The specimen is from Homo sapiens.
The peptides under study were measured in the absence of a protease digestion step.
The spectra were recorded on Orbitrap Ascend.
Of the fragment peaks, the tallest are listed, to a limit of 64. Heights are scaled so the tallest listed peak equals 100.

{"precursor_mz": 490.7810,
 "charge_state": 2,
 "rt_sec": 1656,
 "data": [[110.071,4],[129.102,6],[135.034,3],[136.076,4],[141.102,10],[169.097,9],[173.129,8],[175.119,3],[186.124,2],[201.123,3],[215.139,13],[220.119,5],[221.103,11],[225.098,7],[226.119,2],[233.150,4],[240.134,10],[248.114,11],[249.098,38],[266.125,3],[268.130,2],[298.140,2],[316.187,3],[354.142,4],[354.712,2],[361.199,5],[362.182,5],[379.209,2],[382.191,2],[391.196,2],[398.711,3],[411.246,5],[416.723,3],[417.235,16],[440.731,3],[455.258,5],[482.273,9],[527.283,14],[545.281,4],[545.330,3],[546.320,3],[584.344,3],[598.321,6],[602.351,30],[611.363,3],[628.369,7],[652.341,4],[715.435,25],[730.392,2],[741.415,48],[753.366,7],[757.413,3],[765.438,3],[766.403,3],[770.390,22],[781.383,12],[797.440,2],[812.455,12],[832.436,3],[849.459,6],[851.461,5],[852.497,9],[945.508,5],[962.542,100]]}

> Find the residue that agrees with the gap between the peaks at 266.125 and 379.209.
A residue mass of 113.084, that of leucine or isoleucine (L/I), matches the observed gap of 113.084.

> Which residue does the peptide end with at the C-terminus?
Leucine or isoleucine, i.e. L/I.

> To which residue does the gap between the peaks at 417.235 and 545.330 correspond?
Spacing 128.095 -> lysine (K), residue mass 128.095.

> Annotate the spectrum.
[(233.150, "y2+"), (417.235, "y4+"), (545.330, "y5+"), (602.351, "y6+"), (715.435, "y7+"), (852.497, "y8+"), (266.125, "b2+"), (379.209, "b3+"), (849.459, "b8+"), (215.139, "y2-H2O+"), (584.344, "y6-H2O+"), (248.114, "b2-H2O+"), (249.098, "b2-NH3+"), (361.199, "b3-H2O+"), (362.182, "b3-NH3+"), (546.320, "b5-H2O+"), (832.436, "b8-NH3+"), (416.723, "b8-NH3++"), (110.071, "imm(H)")]

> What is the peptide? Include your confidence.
{"QHIGKPSTI": "high"}

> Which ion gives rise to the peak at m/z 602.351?
The signal at m/z 602.351 corresponds to y6+, namely the last 6 residues (GKPSTI), charge 1+.

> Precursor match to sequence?
Calculated m/z 490.7798 implies an error of +2.4 ppm.

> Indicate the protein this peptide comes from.
Large ribosomal subunit protein uL2 (RPL8, P62917), residues 217 to 225.

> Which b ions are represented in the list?
b2, b3 and b8.